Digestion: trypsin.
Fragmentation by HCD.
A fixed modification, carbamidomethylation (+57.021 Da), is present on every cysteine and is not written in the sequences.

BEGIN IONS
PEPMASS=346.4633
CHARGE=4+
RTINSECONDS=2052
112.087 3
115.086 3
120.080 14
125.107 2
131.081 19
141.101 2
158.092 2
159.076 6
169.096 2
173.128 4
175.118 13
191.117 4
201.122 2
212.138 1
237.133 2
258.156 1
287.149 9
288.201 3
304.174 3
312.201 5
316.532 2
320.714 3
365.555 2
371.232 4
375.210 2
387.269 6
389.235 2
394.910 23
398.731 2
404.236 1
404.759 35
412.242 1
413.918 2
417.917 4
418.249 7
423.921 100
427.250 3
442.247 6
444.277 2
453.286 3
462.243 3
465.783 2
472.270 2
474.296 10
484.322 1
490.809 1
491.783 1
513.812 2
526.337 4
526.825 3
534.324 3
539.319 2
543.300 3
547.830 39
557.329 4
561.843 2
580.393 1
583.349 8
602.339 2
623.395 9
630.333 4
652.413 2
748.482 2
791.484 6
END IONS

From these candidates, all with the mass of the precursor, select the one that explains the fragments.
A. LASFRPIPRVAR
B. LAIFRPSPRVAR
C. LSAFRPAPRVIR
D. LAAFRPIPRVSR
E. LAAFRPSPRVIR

Option C, LSAFRPAPRVIR. b and y ions matched in the spectrum: 4 for A, 2 for B, 9 for C, 3 for D and 6 for E.

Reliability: 99%
Fragment ions: 175.12 y1, 288.20 y2, 387.27 y3, 320.71 y5++, 404.76 y7++, 371.23 y9+++, 394.91 y10+++, 423.92 y11+++, 201.12 b2, 158.09 y1-NH3, 623.40 y5-NH3, 312.20 y5-NH3++, 791.48 y7-NH3, 474.30 y8-NH3++, 547.83 y9-NH3++, 583.35 y10-NH3++, 539.32 b10-H2O++, 173.13 a2, 131.08 int SA-CO, 141.10 int PA-CO, 159.08 int SA, 169.10 int PA, 304.17 int FR, 375.21 int AFR, 462.24 int SAFR, 112.09 imm(R-NH3), 120.08 imm(F)